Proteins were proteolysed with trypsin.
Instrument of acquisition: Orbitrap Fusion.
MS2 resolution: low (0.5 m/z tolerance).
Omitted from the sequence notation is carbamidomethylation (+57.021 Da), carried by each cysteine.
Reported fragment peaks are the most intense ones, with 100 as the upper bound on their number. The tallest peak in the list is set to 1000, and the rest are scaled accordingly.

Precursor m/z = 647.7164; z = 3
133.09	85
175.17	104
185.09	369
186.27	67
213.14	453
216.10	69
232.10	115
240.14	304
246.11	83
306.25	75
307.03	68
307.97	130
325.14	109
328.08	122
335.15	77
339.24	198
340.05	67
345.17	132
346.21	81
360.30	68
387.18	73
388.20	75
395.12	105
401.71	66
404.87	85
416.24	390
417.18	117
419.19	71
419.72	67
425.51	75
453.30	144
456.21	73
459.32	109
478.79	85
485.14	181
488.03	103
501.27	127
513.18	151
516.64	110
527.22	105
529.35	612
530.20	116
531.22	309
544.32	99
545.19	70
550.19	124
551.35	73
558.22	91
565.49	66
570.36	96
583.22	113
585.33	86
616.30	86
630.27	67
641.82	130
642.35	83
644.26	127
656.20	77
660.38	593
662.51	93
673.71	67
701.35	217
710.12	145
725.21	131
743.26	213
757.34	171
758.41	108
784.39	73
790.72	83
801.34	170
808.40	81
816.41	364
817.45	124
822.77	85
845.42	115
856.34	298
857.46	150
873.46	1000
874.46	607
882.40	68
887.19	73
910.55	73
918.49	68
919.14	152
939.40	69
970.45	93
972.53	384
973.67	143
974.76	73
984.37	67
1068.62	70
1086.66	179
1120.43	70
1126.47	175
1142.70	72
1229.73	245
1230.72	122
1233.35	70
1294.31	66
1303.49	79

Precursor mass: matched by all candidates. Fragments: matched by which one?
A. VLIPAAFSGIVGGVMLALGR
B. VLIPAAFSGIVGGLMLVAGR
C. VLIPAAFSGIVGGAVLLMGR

Candidate A. Match counts for b and y ions: 16 for A, 12 for B and 13 for C.

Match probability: 99%
Annotation:
| m/z | ion |
|---|---|
| 873.46 | y9 |
| 529.35 | y5 |
| 874.46 | y9 13C |
| 660.38 | y6 |
| 213.14 | b2 |
| 416.24 | y4 |
| 972.53 | y10 |
| 185.09 | a2 |
| 816.41 | y8 |
| 1229.73 | y13 |
| 973.67 | y10 13C |
| 345.17 | y3 |
| 817.45 | y8 13C |
| 1230.72 | y13 13C |
| 417.18 | y4 13C |
| 530.20 | y5 13C |
| 232.10 | y2 |
| 175.17 | y1 |
| 808.40 | y17^2+ |
| 1142.70 | y12 |
| 1068.62 | b11 |
| 565.49 | b6 |